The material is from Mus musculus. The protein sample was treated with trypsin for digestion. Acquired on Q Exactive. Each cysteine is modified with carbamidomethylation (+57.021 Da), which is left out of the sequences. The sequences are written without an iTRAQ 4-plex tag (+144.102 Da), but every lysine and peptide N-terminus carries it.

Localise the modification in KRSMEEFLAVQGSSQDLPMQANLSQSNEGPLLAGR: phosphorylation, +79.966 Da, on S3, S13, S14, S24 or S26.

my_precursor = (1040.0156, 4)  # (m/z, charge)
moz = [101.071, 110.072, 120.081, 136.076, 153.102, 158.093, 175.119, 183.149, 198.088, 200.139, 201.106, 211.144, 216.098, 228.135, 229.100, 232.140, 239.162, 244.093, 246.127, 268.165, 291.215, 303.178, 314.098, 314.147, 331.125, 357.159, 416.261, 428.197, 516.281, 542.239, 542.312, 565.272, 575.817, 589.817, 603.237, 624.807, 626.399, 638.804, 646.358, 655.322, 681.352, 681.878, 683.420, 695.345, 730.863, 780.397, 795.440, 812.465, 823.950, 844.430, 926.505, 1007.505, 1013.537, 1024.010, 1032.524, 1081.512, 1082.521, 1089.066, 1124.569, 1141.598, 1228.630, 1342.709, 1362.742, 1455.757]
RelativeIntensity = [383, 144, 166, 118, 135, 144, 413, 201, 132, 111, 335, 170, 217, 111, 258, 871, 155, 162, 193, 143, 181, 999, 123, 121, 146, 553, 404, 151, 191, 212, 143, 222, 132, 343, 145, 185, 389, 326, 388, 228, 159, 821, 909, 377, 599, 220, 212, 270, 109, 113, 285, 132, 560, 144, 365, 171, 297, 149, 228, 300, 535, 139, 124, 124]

A fit to b7 2+ at 638.804, b8 2+ at 695.345 and b9 2+ at 730.863 is obtained with S3 and not with S13. The fragment evidence, b7 2+ at 638.804, b8 2+ at 695.345 and b9 2+ at 730.863, agrees with S3 but not with S14. b8 2+ at 695.345, b9 2+ at 730.863 and y12 at 1228.630 can be matched with the modification on S3, but not with it on S24. Site: S3. Peptide: KRS(+79.97)MEEFLAVQGSSQDLPMQANLSQSNEGPLLAGR.

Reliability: 99%
Assignments:
101.071	Q immonium
120.081	F immonium
158.093	y1-NH3
175.119	y1
183.149	int. LP-CO
198.088	int. SQ-H2O
200.139	int. VQ-CO
201.106	int. PM-CO
211.144	int. LP
216.098	int. SQ
228.135	int. VQ
229.100	int. PM
232.140	y2
244.093	int. QD
268.165	int. GPL
303.178	y3
314.147	int. QAN
331.125	int. SQD
357.159	int. PMQ
416.261	y4
428.197	int. PMQA
516.281	b6-H3PO4 2+
542.239	int. PMQAN
565.272	b6 2+
589.817	b7-H3PO4 2+
626.399	y6
638.804	b7 2+
646.358	b8-H3PO4 2+
655.322	int. PMQANL
681.878	b9-H3PO4 2+
683.420	y7
695.345	b8 2+
730.863	b9 2+
780.397	b10 2+
795.440	y8-NH3
812.465	y8
823.950	b12-H3PO4 2+
844.430	b11 2+
926.505	y9
1013.537	y10
1024.010	b15 2+
1032.524	b16-H3PO4 2+
1081.512	b16 2+
1089.066	b17-H3PO4 2+
1124.569	y11-NH3
1141.598	y11
1228.630	y12
1362.742	b9-H3PO4
1455.757	y14